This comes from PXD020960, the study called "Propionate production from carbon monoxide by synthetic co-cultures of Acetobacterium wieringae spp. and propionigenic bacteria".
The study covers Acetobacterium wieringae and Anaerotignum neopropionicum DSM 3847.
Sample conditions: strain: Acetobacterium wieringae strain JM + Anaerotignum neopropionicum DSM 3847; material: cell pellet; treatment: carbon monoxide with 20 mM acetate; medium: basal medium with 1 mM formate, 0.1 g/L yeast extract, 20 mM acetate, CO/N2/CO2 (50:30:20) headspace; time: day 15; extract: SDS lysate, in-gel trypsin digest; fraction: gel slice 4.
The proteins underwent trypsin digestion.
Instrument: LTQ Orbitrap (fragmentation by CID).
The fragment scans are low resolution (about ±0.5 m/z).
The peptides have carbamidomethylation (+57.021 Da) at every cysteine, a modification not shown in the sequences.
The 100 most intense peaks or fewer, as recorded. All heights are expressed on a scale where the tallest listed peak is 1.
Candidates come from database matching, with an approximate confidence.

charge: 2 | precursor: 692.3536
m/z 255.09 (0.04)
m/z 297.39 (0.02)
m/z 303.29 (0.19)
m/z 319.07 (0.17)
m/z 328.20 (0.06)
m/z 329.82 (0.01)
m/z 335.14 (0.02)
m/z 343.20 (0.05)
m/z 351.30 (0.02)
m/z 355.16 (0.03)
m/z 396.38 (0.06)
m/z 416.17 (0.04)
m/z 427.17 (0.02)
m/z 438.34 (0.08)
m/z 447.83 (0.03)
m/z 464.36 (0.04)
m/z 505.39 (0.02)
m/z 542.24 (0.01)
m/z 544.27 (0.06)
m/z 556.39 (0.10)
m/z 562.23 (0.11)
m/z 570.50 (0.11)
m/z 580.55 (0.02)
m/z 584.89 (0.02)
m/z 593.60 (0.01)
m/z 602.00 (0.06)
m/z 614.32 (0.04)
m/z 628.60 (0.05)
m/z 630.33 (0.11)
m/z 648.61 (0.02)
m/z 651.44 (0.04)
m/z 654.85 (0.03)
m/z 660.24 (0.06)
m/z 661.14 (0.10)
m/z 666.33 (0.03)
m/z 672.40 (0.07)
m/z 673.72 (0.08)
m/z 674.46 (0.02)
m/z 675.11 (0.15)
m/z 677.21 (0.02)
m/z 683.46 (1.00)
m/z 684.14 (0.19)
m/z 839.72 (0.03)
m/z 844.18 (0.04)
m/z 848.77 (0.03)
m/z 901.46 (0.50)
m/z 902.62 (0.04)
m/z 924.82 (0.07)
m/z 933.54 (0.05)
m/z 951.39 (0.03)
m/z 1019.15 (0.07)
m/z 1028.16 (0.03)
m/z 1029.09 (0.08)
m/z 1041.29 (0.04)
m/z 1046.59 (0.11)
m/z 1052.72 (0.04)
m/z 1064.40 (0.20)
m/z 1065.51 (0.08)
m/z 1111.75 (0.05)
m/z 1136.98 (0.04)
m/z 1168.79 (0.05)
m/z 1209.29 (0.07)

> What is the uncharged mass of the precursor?
It comes to 1382.693 Da, via (m/z − 1.00728) × 2.

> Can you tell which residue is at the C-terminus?
R = arginine.

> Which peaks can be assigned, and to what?
255.09 b3-H2O, 303.29 y3, 416.17 y4, 544.27 y5, 556.39 y11^2, 584.89 y12^2, 672.40 y6, 683.46 p-H2O^2, 901.46 y9, 902.62 y9 M+1, 951.39 b10-NH3, 1064.40 b11-NH3, 1065.51 b11-NH3 M+1, 1111.75 y11, 1168.79 y12

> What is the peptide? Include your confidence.
1. QSGPLGGDQQIGAR (99%)

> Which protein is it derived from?
Methylglyoxal synthase (mgsA, A0A5D0WTP7, Acetobacterium wieringae), residues 66 to 79.

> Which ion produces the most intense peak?
m/z 683.46 is identified as p-H2O^2, representing the whole peptide after loss of water.

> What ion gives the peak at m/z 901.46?
The peak at m/z 901.46 comes from y9, that is, the last 9 residues (GGDQQIGAR), charge 1+.

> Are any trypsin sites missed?
It has none.